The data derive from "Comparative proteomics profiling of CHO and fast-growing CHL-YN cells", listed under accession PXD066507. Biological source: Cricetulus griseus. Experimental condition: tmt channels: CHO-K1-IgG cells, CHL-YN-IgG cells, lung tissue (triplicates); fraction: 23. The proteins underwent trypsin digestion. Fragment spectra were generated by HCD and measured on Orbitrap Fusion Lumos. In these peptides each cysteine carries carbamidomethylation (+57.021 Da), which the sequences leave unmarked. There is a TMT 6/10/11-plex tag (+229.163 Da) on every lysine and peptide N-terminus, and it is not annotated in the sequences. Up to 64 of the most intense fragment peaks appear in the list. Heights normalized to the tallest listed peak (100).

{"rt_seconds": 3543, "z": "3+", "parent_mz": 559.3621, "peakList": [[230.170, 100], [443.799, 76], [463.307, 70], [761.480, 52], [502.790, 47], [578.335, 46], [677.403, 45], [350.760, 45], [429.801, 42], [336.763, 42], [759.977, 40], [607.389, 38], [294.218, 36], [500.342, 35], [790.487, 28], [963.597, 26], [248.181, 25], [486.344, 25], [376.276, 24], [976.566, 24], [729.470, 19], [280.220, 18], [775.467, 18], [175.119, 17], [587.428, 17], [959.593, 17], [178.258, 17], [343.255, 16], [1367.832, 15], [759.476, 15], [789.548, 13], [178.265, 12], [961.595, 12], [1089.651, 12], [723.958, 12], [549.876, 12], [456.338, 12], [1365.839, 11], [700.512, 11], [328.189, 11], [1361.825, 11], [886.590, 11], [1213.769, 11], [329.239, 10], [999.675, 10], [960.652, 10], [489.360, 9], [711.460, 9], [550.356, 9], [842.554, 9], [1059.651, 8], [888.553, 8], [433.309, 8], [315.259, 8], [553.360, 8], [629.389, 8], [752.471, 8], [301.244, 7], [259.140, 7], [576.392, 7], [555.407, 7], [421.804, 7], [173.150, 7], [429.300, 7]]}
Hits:
  KIWLVDSK (99%)
Elemental formula: C71[13C]12H137N14[15N]3O18
Error: +0.2 ppm
Bond coverage: 7 of 7
Precursor neutral mass: 1675.064 Da
Annotation: cleaved tag at 230.170, b3++ at 443.799, y2 at 463.307, y3 at 578.335, y4 at 677.403, b2++ at 350.760, b6++ at 607.389, b1++ at 294.218, b4++ at 500.342, y5 at 790.487, y1 at 376.276, y6 at 976.566, b1 at 587.428, y7 at 1089.651, b5++ at 549.876, b2 at 700.512, LVD internal at 328.189, b3 at 886.590, b6 at 1213.769, b4 at 999.675, prec-H2O+++ at 553.360